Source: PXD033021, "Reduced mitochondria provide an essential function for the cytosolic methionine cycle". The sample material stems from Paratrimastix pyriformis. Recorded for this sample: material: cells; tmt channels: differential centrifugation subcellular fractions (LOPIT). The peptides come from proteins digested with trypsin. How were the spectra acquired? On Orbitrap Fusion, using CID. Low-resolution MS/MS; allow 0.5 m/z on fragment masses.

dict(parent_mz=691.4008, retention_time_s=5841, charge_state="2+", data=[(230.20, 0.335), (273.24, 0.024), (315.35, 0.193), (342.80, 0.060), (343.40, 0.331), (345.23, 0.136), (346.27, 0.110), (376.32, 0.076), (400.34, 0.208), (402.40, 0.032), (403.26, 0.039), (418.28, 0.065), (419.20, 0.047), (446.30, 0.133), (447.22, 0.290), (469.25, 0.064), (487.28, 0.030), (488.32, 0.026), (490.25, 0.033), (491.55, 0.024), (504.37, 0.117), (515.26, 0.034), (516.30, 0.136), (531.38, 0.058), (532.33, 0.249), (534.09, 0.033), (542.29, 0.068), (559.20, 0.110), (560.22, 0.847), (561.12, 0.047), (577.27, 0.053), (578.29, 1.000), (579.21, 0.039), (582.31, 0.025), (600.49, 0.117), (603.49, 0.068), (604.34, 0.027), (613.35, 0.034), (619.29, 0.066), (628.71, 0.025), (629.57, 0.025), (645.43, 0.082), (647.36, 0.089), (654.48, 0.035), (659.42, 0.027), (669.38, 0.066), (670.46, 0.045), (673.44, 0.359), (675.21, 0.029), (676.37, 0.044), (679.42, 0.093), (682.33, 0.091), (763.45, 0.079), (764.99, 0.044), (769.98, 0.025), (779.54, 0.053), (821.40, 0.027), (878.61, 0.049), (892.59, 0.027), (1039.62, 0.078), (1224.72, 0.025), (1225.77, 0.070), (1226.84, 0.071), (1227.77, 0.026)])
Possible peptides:
- [+229.1629]-IFEC[+57.0215]VGAK[+229.1629] 0.99
Formula: C57[13C]8H106N12[15N]2O16S; Backbone bonds with an ion: 6 of 7; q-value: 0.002; Protein: NADPH-dependent oxidoreductase (PAPYR_896, A0ABQ8UXJ1); Taxon: Paratrimastix pyriformis; Observed mass: 1380.787 Da
Labelled peaks: [(315.35, "a1"), (343.40, "b1"), (376.32, "y1"), (447.22, "y2 or y6++"), (487.28, "y3-NH3"), (490.25, "b2"), (504.37, "y3"), (603.49, "y4"), (604.34, "y4 isotope"), (619.29, "b3"), (682.33, "p-H2O++"), (763.45, "y5"), (779.54, "b4"), (878.61, "b5"), (892.59, "y6"), (1039.62, "y7")]